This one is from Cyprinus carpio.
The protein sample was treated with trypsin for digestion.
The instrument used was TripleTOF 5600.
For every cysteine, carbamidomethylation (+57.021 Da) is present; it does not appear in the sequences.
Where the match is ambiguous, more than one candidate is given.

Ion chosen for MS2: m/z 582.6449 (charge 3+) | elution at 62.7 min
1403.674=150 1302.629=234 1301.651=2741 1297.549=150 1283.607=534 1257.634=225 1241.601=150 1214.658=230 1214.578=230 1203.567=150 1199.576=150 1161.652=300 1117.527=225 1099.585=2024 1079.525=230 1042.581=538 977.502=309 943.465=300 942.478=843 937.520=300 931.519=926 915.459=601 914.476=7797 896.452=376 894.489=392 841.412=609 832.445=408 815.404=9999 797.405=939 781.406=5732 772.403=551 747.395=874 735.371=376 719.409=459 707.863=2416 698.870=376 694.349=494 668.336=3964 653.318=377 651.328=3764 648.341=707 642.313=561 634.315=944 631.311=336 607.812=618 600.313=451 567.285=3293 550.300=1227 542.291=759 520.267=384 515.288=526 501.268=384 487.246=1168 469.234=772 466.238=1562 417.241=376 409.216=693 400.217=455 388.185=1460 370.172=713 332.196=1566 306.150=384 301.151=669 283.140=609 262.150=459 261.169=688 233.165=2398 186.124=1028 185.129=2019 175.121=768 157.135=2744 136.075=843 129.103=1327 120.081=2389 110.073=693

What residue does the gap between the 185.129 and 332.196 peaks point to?
The gap is 147.067, which matches phenylalanine (F), residue mass 147.068.

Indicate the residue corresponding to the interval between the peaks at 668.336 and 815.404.
Gap of 147.068 observed, consistent with residue mass 147.068 for phenylalanine (F).

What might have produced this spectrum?
AIFLSDGKVFTTGFSR, 0.99

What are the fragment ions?
120.081 Imm-F | 157.135 a(2) | 175.121 y(1) | 185.129 b(2) | 186.124 int. GK | 262.150 y(2) | 301.151 int. DGK | 332.196 b(3) | 388.185 int. SDGK | 400.217 int. DGKV | 409.216 y(3) | 466.238 y(4) | 550.300 y(10)++ | 567.285 y(5) | 607.812 y(11)++ | 642.313 y(12)-H2O++ | 651.328 y(12)++ | 668.336 y(6) | 698.870 y(13)-H2O++ | 707.863 y(13)++ | 772.403 y(14)-H2O++ | 781.406 y(14)++ | 797.405 y(7)-H2O | 815.404 y(7) | 832.445 b(8) | 896.452 y(8)-H2O | 914.476 y(8) | 931.519 b(9) | 1042.581 y(9) | 1099.585 y(10) | 1161.652 b(11)-H2O | 1301.651 y(12)

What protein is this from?
Coronin (A0A8C2ACF5), residues 1121 to 1136 (not unique: other genes encoding it, 31).

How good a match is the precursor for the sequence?
With a calculated m/z of 582.6455, the error comes to -1.1 ppm.